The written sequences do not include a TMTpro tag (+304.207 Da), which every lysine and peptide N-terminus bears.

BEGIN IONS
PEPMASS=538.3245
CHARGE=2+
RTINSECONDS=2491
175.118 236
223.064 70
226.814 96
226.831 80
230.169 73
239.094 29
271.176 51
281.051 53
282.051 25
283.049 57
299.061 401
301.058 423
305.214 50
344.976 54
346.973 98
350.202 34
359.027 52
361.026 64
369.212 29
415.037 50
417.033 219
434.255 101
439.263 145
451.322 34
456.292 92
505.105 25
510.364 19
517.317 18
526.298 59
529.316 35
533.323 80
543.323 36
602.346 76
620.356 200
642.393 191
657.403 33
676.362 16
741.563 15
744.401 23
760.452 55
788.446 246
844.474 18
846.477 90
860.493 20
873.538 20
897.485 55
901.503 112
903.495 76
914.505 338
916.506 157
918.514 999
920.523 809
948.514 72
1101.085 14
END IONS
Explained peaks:
y(1): 175.118
y(2)-NH3: 271.176
cleaved tag: 305.214
internal SPAI: 369.212
b(1): 434.255
y(4)-NH3: 439.263
y(4): 456.292
y(5)-NH3: 526.298
p-H2O++: 529.316
b(2): 533.323
y(5): 543.323
b(3)-H2O: 602.346
b(3): 620.356
y(6): 642.393
a(5): 760.452
b(5): 788.446
Candidate peptides:
1) EVSPAIR [very high]
Theoretical neutral mass: 1074.6358 Da | Mass error: -1.3 ppm | Neutral mass: 1074.634 Da | Residues whose order the peaks leave open: P4-A5

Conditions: The enzyme used for digestion was trypsin. Data acquired on Orbitrap Fusion Lumos.